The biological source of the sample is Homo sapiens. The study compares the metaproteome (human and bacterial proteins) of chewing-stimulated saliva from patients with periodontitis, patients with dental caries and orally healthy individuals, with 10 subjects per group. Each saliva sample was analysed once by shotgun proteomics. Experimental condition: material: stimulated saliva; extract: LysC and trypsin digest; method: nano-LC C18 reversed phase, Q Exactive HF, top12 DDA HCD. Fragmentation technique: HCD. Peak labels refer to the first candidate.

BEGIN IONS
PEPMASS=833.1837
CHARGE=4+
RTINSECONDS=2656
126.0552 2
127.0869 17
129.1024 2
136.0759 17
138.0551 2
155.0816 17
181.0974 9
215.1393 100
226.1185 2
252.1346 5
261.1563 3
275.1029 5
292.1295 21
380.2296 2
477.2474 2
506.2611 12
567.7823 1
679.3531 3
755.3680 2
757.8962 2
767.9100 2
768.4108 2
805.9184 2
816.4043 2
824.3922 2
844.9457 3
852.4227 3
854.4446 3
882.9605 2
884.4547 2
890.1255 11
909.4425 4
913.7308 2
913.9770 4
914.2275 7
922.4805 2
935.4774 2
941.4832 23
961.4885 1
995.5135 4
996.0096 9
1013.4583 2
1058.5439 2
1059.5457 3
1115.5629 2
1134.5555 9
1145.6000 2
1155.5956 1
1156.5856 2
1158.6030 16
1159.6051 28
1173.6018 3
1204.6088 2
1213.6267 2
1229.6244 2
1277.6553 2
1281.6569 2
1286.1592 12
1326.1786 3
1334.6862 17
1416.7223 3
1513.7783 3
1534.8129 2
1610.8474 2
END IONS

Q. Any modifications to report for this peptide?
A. None to report.

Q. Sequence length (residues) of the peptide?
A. The peptide is 34 residues long.

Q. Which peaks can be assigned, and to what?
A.
mz,ion
261.16,y_2 +NK
755.37,y_7
852.42,y_8 +P
909.44,y_9 +G
1134.56,y_11 +PQ
567.78,y_11++
1416.72,y_14 +PGK
1513.78,y_15 +P
805.92,y_16++ +P
854.44,y_17++ +P
882.96,y_18++ +G
995.51,y_20++ +PQ
1173.60,y_24++
1286.16,y_26++ +PQ
1334.69,y_27++ +P
890.13,y_27+++
922.48,y_28+++ +P
941.48,y_29+++ +G
155.08,b_2 +PG
380.23,b_4 +KP
129.10,y_1-H2O
1277.66,y_26-NH3++
1326.18,y_27-NH3++
127.09,a_2
252.13,int. GPP
477.25,int. PQGPP

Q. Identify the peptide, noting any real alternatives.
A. PGKPQGPPPQGGNKPQGPPPPGKPQGPPPQGDNK
Probability: 98%

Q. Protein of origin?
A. Basic salivary proline-rich protein 2 (PRB2, P02812), residues 136 to 169.

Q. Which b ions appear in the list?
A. b2 and b4.

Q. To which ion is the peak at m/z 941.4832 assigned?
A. The m/z 941.4832 peak is y_29+++, meaning the last 29 residues (GPPPQGGNKPQGPPPPGKPQGPPPQGDNK), charge 3+.